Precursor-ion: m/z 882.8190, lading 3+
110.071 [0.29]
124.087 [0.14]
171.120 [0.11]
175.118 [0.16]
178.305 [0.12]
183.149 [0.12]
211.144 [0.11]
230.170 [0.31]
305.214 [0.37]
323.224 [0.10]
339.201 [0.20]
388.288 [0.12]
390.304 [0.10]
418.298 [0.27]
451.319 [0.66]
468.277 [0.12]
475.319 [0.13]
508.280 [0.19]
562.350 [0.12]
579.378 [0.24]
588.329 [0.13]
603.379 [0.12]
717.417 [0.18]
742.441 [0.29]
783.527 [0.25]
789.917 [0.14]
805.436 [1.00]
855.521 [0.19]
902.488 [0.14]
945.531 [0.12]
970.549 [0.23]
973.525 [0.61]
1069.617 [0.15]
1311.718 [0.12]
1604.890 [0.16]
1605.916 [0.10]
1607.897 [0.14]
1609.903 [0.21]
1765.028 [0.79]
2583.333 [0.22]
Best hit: (tmtpro)-LGQSDPAPLQHQ(deam)VDIYQK(tmtpro) (0.85); (tmtpro)-LGQSDPAPLQ(deam)HQVDIYQK(tmtpro) (0.05)
These differ only in where the modification sits.
Mods: a TMTpro tag on the N-terminus, deamidation on Q12 and a TMTpro tag on K18
Molecular formula: C106[13C]14H190N26[15N]4O36
Theoretical neutral mass: 2645.4310 Da
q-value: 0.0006
Stretches of unproven order: S4-D5, P8-Q10, H11-Q12
Labelled peaks (top candidate): 110.07: imm H, 183.15: int(PL-28), 211.14: int(PL), 305.21: whole tag, 339.20: int(PLQ), 390.30: a1, 418.30: b1, 451.32: y1, 475.32: b2, 562.35: y2-17, 579.38: y2, 603.38: b3, 742.44: y3, 805.44: b5, 855.52: y4, 902.49: b6, 945.53: a7, 970.55: y5, 973.53: b7, 1069.62: y6, 1311.72: b10

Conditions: Source organism: Mus musculus. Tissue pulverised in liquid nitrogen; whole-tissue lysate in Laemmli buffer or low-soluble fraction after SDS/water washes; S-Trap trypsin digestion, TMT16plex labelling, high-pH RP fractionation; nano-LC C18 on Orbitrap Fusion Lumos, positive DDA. The sample: strain: C57BL/6J; genotype: wild type; mixed in run: ages 6, 15, 24 and 30 months. The protease here was trypsin. MS/MS acquired on Orbitrap Fusion Lumos.